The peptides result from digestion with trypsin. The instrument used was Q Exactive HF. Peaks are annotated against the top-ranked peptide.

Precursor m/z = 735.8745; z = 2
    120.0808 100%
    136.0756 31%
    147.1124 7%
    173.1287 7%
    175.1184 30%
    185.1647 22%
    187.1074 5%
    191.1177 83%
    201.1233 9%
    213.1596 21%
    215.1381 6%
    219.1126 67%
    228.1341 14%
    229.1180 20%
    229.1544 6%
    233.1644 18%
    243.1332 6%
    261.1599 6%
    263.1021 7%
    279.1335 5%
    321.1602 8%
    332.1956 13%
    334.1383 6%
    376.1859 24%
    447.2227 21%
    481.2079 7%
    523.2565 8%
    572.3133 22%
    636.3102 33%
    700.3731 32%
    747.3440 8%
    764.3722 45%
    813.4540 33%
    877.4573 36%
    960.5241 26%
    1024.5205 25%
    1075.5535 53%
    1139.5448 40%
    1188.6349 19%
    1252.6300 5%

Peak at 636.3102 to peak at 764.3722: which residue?
The residue mass of glutamine (Q) is 128.0586, which matches the gap of 128.0620.

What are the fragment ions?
{"immonium F": 120.0808, "internal-TV-CO": 173.1287, "y1": 175.1184, "a2": 191.1177, "internal-TV": 201.1233, "b2": 219.1126, "internal-ID": 229.1180, "internal-FI-CO": 233.1644, "internal-FI": 261.1599, "internal-DF": 263.1021, "b3": 332.1956, "internal-FID": 376.1859, "b4": 447.2227, "internal-FIDF": 523.2565, "y5-CH4SO": 572.3133, "y5": 636.3102, "y6-CH4SO": 700.3731, "y6-NH3": 747.3440, "y6": 764.3722, "y7-CH4SO": 813.4540, "y7": 877.4573, "y8-CH4SO": 960.5241, "y8": 1024.5205, "y9-CH4SO": 1075.5535, "y9": 1139.5448, "y10-CH4SO": 1188.6349, "y10": 1252.6300}

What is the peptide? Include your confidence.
{"AFIDFLQNTVM[Oxidation]R": "99%"}